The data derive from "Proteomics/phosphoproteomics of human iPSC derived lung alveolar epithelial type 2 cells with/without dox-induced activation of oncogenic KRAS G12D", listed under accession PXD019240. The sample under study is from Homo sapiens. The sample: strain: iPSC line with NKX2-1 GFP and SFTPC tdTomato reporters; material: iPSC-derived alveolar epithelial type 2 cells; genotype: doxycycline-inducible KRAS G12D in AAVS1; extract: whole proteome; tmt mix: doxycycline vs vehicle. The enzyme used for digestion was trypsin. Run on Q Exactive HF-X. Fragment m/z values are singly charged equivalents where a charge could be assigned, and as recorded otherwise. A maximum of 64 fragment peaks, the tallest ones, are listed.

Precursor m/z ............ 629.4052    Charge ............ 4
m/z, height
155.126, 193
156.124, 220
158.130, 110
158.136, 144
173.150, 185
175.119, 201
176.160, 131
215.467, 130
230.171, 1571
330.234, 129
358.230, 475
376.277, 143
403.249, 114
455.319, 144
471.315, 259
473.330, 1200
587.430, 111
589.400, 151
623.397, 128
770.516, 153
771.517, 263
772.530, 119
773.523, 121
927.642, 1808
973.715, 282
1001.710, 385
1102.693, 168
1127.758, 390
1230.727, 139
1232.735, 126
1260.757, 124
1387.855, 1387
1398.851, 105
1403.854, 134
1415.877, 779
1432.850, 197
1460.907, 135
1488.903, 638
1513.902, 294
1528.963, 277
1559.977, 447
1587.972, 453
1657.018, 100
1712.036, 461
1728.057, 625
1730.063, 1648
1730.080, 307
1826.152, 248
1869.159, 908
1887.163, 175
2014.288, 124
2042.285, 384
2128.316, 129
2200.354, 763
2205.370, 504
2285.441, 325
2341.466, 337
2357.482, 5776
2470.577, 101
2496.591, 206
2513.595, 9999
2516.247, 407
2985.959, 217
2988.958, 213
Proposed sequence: [TMT6plex]-K[TMT6plex]GK[TMT6plex]PSSDTVPK[TMT6plex]PK[TMT6plex]
Conf.: 99%
Modified residues: a TMT 6/10/11-plex tag on the N-terminus, a TMT 6/10/11-plex tag on K1, a TMT 6/10/11-plex tag on K3, a TMT 6/10/11-plex tag on K11 and a TMT 6/10/11-plex tag on K13
Precursor error: -0.1 ppm
Bonds covered: 7 of 12
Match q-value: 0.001
Protein match: DNA topoisomerase 2-beta (TOP2B, Q02880)
Stretches of unproven order: G2-K3, P4-D7, P10-K11
Ions assigned: 927.642 is y4 | 230.171 is whole tag | 1387.855 is b7 | 473.330 is y2 | 1488.903 is b8 | 1587.972 is b9 | 1559.977 is a9 | 1127.758 is y6 | 1001.710 is b3 | 2042.285 is b11 | 1513.902 is y10 | 973.715 is a3 | 455.319 is y2-18 | 376.277 is y1 | 1460.907 is a8 | 2014.288 is a11 | 587.430 is b1 | 1398.851 is y9-18